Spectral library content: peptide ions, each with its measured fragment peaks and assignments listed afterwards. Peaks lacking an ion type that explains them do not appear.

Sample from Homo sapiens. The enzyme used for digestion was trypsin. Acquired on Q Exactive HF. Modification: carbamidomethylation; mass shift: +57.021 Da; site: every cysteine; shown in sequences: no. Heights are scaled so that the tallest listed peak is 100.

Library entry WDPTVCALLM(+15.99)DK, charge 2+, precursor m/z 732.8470
147.112 78 y1+
159.091 100 immonium W
262.139 32 y2+
409.172 60 y3+
522.259 32 y4+
635.351 33 y5+
802.411 55 y7-CH4SO+
866.407 91 y7+
965.484 34 y8+
1066.513 59 y9+
Confidence: 0.99

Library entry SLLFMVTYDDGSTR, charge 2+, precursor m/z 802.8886
173.128 61 a2+
175.119 20 y1+
199.181 10 internal LL-CO
201.123 100 b2+
227.174 10 internal LL
233.164 36 internal LF-CO
251.120 12 internal FM-CO
261.159 37 internal LF
279.117 14 internal FM
296.195 13 b3-H2O+
314.153 6 internal MVT-H2O
314.207 61 b3+
332.164 6 internal MVT
392.200 5 internal LFM
420.221 75 y4+
443.261 10 b4-H2O+
461.272 10 b4+
479.229 5 internal FMVT
535.245 37 y5+
592.313 24 b5+
650.272 23 y6+
813.331 30 y7+
896.371 5 y8-H2O+
914.385 84 y8+
1013.444 68 y9+
1144.497 58 y10+
1291.583 32 y11+
Confidence: 0.99

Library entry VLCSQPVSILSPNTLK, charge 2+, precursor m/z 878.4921
169.134 10 internal PV-CO
185.163 25 a2+
197.130 8 internal PV
201.123 7 internal SI
213.161 26 b2+
216.097 11 internal SQ
220.075 5 internal CS-CO
248.069 13 internal CS
284.160 9 internal PVS
295.142 8 internal SQP-H2O
313.151 8 internal SQP
361.248 5 y3+
373.188 33 b3+
376.130 29 internal CSQ
460.220 8 b4+
554.334 7 y5-H2O+
572.342 58 y5+
659.375 39 y6+
772.463 22 y7+
885.524 10 y8+
972.583 30 y9+
1071.655 9 y10+
1150.667 6 y11-H2O+
1168.687 100 y11+
1279.703 5 y12-NH3+
1383.773 5 y13+
Confidence: 0.99

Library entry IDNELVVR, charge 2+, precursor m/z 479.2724
158.093 9 y1-NH3+
175.120 52 y1+
201.123 31 a2+
229.120 19 b2+
257.160 15 y2-NH3+
274.188 19 y2+
343.164 7 b3+
357.178 8 internal NEL
359.120 17 internal DNE
373.258 35 y3+
455.176 8 b4-NH3+
472.202 8 b4+
486.343 52 y4+
615.380 18 y5+
712.402 8 y6-NH3+
729.418 77 y6+
827.436 25 y7-NH3+
844.445 100 y7+
Confidence: 0.99

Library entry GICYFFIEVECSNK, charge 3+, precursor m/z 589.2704
143.118 100 a2+
147.112 63 y1+
171.113 26 b2+
261.158 89 y2+
331.146 37 b3+
348.185 71 y3+
433.188 24 y7++
471.167 49 internal CYF
508.214 81 y4+
619.248 34 y5-H2O+
637.263 58 y5+
736.335 83 y6+
865.368 70 y7+
Confidence: 0.99